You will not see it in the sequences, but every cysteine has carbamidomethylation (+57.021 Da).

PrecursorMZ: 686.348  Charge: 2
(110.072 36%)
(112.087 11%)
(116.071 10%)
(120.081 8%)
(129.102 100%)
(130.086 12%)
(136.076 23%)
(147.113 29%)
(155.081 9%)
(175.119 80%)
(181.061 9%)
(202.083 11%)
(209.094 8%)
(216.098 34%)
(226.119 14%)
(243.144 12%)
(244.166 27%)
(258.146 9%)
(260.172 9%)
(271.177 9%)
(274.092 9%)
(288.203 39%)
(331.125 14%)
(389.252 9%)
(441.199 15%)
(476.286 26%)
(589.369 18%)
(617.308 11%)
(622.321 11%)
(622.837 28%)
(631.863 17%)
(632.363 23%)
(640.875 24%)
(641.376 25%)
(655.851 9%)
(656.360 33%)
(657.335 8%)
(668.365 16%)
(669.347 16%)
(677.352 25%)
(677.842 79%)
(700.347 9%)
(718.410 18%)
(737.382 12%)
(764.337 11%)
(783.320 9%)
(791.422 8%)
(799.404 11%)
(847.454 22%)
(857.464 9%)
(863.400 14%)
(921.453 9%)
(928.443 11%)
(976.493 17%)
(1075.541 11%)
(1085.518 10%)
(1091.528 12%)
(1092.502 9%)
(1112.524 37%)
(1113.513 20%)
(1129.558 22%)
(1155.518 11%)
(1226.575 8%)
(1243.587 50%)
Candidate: KNH[Oxidation]EEEISTLR (high)
Modified residues: oxidation on H3 | Backbone bonds with an ion: 10 of 10 | Protein match: Keratin, type I cytoskeletal 19 (KRT19, P08727) | Protein's organism: Homo sapiens | Residues the ladder does not order: none
Explained peaks:
(110.072 36%) "imm. H"
(112.087 11%) "imm. R-NH3"
(116.071 10%) "?"
(120.081 8%) "?"
(129.102 100%) "?"
(130.086 12%) "?"
(136.076 23%) "?"
(147.113 29%) "?"
(155.081 9%) "?"
(175.119 80%) "y1"
(181.061 9%) "?"
(202.083 11%) "?"
(209.094 8%) "?"
(216.098 34%) "?"
(226.119 14%) "b2-NH3"
(243.144 12%) "b2"
(244.166 27%) "?"
(258.146 9%) "?"
(260.172 9%) "?"
(271.177 9%) "y2-NH3"
(274.092 9%) "?"
(288.203 39%) "y2"
(331.125 14%) "?"
(389.252 9%) "y3"
(441.199 15%) "?"
(476.286 26%) "y4"
(589.369 18%) "y5"
(617.308 11%) "?"
(622.321 11%) "?"
(622.837 28%) "?"
(631.863 17%) "?"
(632.363 23%) "?"
(640.875 24%) "?"
(641.376 25%) "?"
(655.851 9%) "?"
(656.360 33%) "?"
(657.335 8%) "?"
(668.365 16%) "?"
(669.347 16%) "?"
(677.352 25%) "parent-H2O++"
(677.842 79%) "parent-NH3++"
(700.347 9%) "?"
(718.410 18%) "y6"
(737.382 12%) "?"
(764.337 11%) "?"
(783.320 9%) "b6"
(791.422 8%) "?"
(799.404 11%) "?"
(847.454 22%) "y7"
(857.464 9%) "?"
(863.400 14%) "?"
(921.453 9%) "?"
(928.443 11%) "?"
(976.493 17%) "y8"
(1075.541 11%) "?"
(1085.518 10%) "?"
(1091.528 12%) "?"
(1092.502 9%) "?"
(1112.524 37%) "y9-NH3"
(1113.513 20%) "?"
(1129.558 22%) "y9"
(1155.518 11%) "?"
(1226.575 8%) "y10-NH3"
(1243.587 50%) "y10"

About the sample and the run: Sample species: Homo sapiens. Recorded for this sample: material: integrin adhesion complexes from keratinocytes; time: 72 h culture; extract: DTBP-crosslinked integrin adhesion complex isolation, in-gel trypsin digestion. Digest: trypsin. MS/MS acquired on Q Exactive HF.